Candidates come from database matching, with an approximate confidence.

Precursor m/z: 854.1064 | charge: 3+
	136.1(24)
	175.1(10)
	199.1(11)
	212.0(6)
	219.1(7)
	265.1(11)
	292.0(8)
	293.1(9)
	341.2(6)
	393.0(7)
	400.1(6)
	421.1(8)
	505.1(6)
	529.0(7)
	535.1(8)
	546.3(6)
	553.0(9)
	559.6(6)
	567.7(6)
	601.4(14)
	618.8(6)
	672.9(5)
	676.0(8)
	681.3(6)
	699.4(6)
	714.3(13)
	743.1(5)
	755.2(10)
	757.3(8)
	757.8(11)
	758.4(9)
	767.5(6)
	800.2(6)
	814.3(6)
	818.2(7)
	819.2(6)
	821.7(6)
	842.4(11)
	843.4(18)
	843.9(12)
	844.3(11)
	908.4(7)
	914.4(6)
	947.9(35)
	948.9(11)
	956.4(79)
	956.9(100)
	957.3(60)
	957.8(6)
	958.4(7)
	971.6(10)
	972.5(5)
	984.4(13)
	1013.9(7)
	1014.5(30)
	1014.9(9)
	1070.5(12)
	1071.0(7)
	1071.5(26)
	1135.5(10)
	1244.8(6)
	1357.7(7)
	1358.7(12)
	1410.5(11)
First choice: AGYELDPEGDRSWLEQLVTLIR, firm, 99%
Modifications: none; Share of listed intensity explained: 43%; Backbone bonds with an ion: 10 of 21; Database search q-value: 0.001; Source protein: Glutamate--tRNA ligase (gltX, Q119Z5); Location: 343-364; Precursor neutral mass: 2559.297 Da
Annotated peaks:
- y1, 175.1
- y5, 601.4
- y7, 842.4
- y11, 1357.7
- y12++, 757.8
- y14++, 843.4
- y16++, 956.9
- y17++, 1014.5
- y18++, 1070.5
- y19++, 1135.5
- b3, 292.0
- b4, 421.1
- b9-H2O, 914.4
- b19-H2O++, 1071.5
- y6 or y18+++, 714.3
- y16-H2O++ or y16-NH3++, 947.9
- y8 or b17-H2O++, 971.6
- Imm-Y, 136.1

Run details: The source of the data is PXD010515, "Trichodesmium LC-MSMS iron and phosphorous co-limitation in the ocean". Organism(s): Trichodesmium erythraeum IMS101. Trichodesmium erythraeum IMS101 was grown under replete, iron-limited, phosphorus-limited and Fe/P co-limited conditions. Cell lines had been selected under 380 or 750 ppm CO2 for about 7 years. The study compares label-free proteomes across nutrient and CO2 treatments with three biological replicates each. Sample conditions: strain: IMS101. Peptides were produced with trypsin as the protease. Spectrometer: Orbitrap Fusion. Fragment masses are of low resolution, good to about 0.5 m/z.